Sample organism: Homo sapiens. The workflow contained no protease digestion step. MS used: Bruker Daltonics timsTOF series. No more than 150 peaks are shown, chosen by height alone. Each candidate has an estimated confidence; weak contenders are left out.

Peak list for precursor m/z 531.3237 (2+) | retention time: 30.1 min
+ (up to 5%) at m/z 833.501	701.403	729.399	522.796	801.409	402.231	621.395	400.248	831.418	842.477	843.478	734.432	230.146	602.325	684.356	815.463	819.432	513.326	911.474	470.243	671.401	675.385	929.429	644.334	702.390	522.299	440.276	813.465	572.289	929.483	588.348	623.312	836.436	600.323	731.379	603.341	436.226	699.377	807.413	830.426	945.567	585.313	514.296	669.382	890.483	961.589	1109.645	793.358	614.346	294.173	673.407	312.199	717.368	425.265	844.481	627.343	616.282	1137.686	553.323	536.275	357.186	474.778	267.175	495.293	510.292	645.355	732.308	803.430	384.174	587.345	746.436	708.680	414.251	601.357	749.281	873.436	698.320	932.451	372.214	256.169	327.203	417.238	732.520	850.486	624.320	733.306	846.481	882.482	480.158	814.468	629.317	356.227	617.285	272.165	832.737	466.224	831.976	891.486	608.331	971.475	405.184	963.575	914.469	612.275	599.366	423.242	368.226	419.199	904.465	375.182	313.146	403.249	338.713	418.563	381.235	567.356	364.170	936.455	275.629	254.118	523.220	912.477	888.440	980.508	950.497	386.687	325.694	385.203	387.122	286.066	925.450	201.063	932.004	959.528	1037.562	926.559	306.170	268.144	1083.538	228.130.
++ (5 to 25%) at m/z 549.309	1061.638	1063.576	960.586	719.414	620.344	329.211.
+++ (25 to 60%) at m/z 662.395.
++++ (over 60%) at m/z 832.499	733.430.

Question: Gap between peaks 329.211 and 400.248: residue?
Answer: Here the gap is 71.037, a match for alanine (A) with its residue mass of 71.037.

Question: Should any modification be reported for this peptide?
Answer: The answer is no.

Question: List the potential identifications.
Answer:
1. TKVALFNRL: confident

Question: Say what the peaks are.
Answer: 402.23: y3; 549.31: y4; 662.40: y5; 733.43: y6; 832.50: y7; 960.59: y8; 230.15: b2; 329.21: b3; 400.25: b4; 513.33: b5; 385.20: y3-NH3; 645.36: y5-NH3; 815.46: y7-NH3; 312.20: b3-NH3; 522.30: precursor-H2O++; 522.80: precursor-NH3++; 1061.64: precursor; 734.43: y6 isotope; 833.50: y7 isotope; 961.59: y8 isotope